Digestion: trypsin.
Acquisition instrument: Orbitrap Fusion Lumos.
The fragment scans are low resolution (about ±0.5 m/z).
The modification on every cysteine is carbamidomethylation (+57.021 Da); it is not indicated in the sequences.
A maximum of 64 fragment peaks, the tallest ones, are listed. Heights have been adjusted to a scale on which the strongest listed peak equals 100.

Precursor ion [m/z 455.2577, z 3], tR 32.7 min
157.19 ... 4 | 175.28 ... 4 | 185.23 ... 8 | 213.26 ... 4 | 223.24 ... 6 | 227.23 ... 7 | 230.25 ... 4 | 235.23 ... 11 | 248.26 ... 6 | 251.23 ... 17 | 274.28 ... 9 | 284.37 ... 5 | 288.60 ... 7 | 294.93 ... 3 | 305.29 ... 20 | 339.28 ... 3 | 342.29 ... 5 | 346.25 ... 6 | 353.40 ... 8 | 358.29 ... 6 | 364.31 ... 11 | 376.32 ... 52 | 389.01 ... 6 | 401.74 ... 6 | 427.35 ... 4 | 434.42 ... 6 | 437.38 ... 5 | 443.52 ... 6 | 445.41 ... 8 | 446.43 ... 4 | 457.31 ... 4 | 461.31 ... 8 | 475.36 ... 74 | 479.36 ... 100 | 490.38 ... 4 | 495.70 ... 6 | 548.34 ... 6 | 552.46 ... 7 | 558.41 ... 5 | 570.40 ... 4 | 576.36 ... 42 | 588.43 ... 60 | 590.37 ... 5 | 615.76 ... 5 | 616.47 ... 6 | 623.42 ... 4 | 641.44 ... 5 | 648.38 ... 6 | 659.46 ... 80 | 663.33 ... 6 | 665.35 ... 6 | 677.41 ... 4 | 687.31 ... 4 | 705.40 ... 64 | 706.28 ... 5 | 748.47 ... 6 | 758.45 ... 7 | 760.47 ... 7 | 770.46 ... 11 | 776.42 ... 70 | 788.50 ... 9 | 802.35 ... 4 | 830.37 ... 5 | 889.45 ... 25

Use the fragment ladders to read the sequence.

From precursor m/z 455.2577 and charge 3+, the neutral mass comes to 1362.751 Da.

For the y series, read from the C-terminus and start from water plus a proton (19.018):
y2 248.26: +229.24 = tentatively D + N, or K/Q + T, order unknown
y3 305.29: +57.03 = G
y4 376.32: +71.03 = A
y5 475.36: +99.04 = V
y6 588.43: +113.07 = L/I
y7 659.46: +71.03 = A
y8 788.50: +129.04 = E
How far from the last y ion to MH+? 575.26 = a gap that this step does not resolve

Starting from a proton (1.007), the b series reads from the N-terminus:
b2 251.23: +250.22 = tentatively H + L/I, or S + Y, order unknown
b3 364.31: +113.08 = L/I
b4 479.36: +115.05 = D
b5 576.36: +97.00 = P
b6 705.40: +129.04 = E
b7 776.42: +71.02 = A
b8 889.45: +113.03 = L/I

So far the sequence reads (250.22 Da)LDPEALVAG(229.24 Da), with masses in place of the unread parts. Leu and Ile weigh the same, so both are written L.

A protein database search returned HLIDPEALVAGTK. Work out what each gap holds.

Gap 250.22 -> HL (250.143)
Gap 229.24 -> TK (229.143)
The whole peptide comes to 1362.751 Da, against 1362.751 measured.

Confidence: 99%
Labelled peaks:
a2 223.24
y2-H2O 230.25
y2 248.26
b2 251.23
y6^2 294.93
y3 305.29
b3-H2O 346.25
b6^2 353.40
y4-H2O 358.29
b3 364.31
y4 376.32
b8^2 445.41
y5-H2O 457.31
b4-H2O 461.31
y5 475.36
b4 479.36
b5 576.36
y6 588.43
y7 659.46
b6 705.40
b6 iso1 706.28
b7-H2O 758.45
y8-H2O 770.46
b7 776.42
y8 788.50
b8 889.45